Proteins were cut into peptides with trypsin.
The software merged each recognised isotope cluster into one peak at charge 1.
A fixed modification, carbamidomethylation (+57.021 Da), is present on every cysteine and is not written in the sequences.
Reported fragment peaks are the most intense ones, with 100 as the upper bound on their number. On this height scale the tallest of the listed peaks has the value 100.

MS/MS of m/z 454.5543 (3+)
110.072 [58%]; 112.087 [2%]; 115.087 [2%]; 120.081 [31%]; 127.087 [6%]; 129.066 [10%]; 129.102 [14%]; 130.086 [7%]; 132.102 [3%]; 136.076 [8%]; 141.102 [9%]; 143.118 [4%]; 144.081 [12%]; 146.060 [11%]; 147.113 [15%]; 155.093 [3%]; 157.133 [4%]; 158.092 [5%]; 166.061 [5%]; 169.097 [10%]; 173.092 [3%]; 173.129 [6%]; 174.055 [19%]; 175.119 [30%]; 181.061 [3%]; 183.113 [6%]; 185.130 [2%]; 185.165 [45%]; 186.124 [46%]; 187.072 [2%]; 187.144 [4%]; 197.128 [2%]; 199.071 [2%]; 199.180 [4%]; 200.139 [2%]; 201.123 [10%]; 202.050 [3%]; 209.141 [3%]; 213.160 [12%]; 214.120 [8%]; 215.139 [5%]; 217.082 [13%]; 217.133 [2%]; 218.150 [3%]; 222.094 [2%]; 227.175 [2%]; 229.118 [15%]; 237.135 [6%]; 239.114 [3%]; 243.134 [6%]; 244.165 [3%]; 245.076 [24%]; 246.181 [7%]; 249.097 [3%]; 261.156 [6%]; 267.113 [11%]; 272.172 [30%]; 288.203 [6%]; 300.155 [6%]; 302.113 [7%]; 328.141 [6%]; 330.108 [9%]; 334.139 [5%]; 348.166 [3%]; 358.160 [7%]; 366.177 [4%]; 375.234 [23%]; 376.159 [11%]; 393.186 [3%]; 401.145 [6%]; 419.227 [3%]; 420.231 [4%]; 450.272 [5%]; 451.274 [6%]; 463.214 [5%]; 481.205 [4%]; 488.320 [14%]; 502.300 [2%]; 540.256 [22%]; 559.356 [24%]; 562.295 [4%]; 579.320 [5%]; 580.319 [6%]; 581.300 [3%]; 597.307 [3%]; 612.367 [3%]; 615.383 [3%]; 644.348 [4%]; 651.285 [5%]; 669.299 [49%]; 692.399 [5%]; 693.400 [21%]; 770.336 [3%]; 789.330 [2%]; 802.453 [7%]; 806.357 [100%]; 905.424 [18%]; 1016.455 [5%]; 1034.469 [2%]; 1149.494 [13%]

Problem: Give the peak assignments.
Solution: immonium H = 110.072 | immonium R-NH3 = 112.087 | immonium F = 120.081 | y1-NH3+ = 158.092 | y1+ = 175.119 | a2+ = 185.165 | internal-ID-CO = 201.123 | internal-VH-CO = 209.141 | b2+ = 213.160 | internal-DE-CO = 217.082 | internal-ID = 229.118 | internal-VH = 237.135 | internal-DE = 245.076 | internal-EVH-H2O = 348.166 | internal-IDE = 358.160 | internal-EVH = 366.177 | y2-NH3+ = 376.159 | y2+ = 393.186 | internal-DEVH = 481.205 | y3+ = 540.256 | y4-H2O+ = 651.285 | y4+ = 669.299 | y5-NH3+ = 789.330 | y5+ = 806.357 | y6+ = 905.424 | y7-H2O+ = 1016.455 | y7+ = 1034.469 | y8+ = 1149.494

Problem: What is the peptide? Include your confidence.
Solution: VIDEVHEFW(+31.99)R
Posterior probability: 0.90
Alternative assignments: n/a

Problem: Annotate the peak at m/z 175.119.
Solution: m/z 175.119 is labelled y1+, which refers to the last residue (R), charge 1+.

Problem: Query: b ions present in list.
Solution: b2.